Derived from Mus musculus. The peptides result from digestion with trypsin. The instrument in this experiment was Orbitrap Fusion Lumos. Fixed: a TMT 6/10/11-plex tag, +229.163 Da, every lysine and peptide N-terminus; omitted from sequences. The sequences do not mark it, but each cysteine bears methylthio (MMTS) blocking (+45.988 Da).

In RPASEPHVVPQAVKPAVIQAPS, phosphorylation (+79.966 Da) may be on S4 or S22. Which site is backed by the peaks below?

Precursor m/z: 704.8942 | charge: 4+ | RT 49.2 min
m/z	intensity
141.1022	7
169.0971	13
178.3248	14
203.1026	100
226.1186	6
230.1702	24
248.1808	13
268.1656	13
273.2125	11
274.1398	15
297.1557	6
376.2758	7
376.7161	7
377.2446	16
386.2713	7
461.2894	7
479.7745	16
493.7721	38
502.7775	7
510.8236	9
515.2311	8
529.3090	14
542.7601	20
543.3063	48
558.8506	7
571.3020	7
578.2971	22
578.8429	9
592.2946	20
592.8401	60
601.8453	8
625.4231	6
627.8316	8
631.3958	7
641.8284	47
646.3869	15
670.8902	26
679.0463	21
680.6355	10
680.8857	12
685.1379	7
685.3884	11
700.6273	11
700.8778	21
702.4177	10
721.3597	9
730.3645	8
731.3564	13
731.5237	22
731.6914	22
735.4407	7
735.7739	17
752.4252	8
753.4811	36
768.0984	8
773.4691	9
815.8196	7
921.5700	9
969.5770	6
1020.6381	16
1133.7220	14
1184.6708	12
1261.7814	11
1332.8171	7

Position of the modification: S4. Written out: RPAS[Phospho]EPHVVPQAVKPAVIQAPS. The signal assigned to y2 at 203.1026, b9^2 at 641.8284 and b14^3 at 679.0463 is compatible with S4 and not with S22.

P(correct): 99%
Fragment matches: [(203.1026, "y2"), (592.8401, "b9-H3PO4^2"), (543.3063, "b8-H3PO4^2"), (641.8284, "b9^2"), (493.7721, "b7-H3PO4^2"), (753.4811, "internal PQAVK"), (230.1702, "whole tag"), (679.0463, "b14^3"), (592.2946, "b8^2"), (542.7601, "b7^2"), (274.1398, "y3"), (268.1656, "internal PAV"), (169.0971, "internal PA"), (1184.6708, "b9-H3PO4"), (685.3884, "y7"), (721.3597, "b4"), (768.0984, "b17^3"), (752.4252, "b5-H3PO4"), (141.1022, "internal PA-CO"), (376.7161, "b5-H3PO4^2"), (386.2713, "b1"), (297.1557, "internal PQA"), (625.4231, "internal AVKP"), (226.1186, "internal PQ")]